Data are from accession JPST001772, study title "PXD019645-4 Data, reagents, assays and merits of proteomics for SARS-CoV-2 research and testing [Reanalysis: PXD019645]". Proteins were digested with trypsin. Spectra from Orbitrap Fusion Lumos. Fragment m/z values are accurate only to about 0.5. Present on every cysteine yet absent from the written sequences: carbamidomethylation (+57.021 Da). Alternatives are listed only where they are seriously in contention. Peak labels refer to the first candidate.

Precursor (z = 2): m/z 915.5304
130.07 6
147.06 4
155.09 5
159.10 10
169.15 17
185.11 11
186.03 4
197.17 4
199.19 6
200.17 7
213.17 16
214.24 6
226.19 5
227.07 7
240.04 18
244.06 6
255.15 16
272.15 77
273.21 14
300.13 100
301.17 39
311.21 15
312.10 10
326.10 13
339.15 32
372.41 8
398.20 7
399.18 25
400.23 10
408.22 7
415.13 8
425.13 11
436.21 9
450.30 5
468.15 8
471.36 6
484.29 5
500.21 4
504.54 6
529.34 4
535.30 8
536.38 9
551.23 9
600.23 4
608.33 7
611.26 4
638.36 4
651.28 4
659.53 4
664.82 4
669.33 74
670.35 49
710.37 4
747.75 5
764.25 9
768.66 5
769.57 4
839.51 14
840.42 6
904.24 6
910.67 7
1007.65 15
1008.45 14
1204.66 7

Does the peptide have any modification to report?
No, none.

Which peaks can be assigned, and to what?
y1-NH3	130.07
y1	147.06
y2-H2O	226.19
y2-NH3	227.07
y2	244.06
a2	272.15
b2	300.13
y3	301.17
b3	399.18
y5	471.36
a4	484.29
y7	669.33
y9	839.51
y9 M+1	840.42
y11	1007.65

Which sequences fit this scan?
WLVIDPVPAAVPTVAGPK, confident, 99%

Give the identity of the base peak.
The peak at m/z 300.13 is assigned to b2, which represents the first 2 residues (WL), charge 1+.

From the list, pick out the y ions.
y1, y2, y3, y5, y7, y9 and y11.

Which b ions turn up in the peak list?
b2 and b3.